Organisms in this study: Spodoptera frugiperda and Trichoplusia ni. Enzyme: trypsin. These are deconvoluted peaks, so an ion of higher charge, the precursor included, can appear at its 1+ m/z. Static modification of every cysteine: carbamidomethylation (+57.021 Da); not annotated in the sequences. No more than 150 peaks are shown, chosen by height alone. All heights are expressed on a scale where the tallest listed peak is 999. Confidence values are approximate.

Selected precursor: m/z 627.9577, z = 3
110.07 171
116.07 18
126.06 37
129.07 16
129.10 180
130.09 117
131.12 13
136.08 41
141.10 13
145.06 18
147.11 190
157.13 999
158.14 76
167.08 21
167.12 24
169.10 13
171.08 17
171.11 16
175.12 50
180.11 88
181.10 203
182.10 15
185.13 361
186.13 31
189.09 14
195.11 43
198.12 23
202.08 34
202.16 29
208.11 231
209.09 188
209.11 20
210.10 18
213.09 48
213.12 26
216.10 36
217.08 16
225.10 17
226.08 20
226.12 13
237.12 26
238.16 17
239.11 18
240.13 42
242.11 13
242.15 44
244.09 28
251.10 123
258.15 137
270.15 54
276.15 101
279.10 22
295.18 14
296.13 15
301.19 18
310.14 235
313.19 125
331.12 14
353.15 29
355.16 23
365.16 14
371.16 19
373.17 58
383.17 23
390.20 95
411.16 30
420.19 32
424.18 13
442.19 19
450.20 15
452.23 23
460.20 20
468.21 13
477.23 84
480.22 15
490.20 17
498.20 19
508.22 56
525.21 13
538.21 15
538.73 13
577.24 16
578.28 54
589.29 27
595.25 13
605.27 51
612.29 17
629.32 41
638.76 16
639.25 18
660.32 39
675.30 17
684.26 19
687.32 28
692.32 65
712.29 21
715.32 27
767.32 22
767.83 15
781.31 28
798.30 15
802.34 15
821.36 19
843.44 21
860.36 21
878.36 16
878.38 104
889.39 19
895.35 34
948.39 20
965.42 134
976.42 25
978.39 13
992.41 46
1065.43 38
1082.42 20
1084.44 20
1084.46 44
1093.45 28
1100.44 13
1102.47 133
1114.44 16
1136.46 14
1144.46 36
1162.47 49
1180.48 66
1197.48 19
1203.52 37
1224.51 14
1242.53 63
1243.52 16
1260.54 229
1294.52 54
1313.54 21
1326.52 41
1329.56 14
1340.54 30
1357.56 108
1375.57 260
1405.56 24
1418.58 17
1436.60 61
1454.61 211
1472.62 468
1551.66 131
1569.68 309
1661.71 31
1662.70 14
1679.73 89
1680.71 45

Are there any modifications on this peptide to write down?
Yes. Modification entry: deamidation on N6.

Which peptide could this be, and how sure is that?
AIQPPN(deam)GTHSGENTSNEK
Estimated confidence: 0.98

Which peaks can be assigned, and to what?
110.07: H immonium
129.10: y1-H2O+
130.09: y1-NH3+
145.06: int. SG
147.11: y1+
157.13: a2+
158.14: a2+ M+1
167.12: b2-H2O+
171.08: int. TS-H2O
185.13: b2+
186.13: b2+ M+1
189.09: int. TS
195.11: int. PP
198.12: int. QP-CO
202.08: int. SN
213.09: int. PN(deam)
216.10: int. NT
225.10: int. HS
226.08: int. EN-H2O
226.12: int. QP
239.11: int. TH
242.15: int. IQ
244.09: int. EN
258.15: y2-H2O+
276.15: y2+
295.18: b3-H2O+
296.13: int. GTH
310.14: int. PPN(deam)
313.19: b3+
331.12: int. SNE
371.16: int. PN(deam)GT
373.17: y3-NH3+
383.17: int. GTHS
390.20: y3+
411.16: int. N(deam)GTH
460.20: y4-NH3+
468.21: int. PPN(deam)GT
477.23: y4+
508.22: int. PN(deam)GTH
578.28: y5+
595.25: int. PN(deam)GTHS
605.27: int. PPN(deam)GTH
675.30: y6-NH3+
692.32: y6+
821.36: y7+
878.38: y8+
948.39: y9-NH3+
965.42: y9+
1084.46: y10-H2O+
1102.47: y10+
1203.52: y11+
1242.53: y12-H2O+
1260.54: y12+
1357.56: y13-H2O+
1375.57: y13+
1454.61: y14-H2O+
1472.62: y14+
1551.66: y15-H2O+
1569.68: y15+
1679.73: y16-H2O+

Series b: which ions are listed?
b2 and b3.

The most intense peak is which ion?
At m/z 157.13 the ion is a2+, which denotes the first 2 residues (AI), charge 1+, minus CO.

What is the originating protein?
Mediator of RNA polymerase II transcription subunit 30 (LOC118274308, A0A2H1WWG0, Spodoptera frugiperda), residues 161 to 178.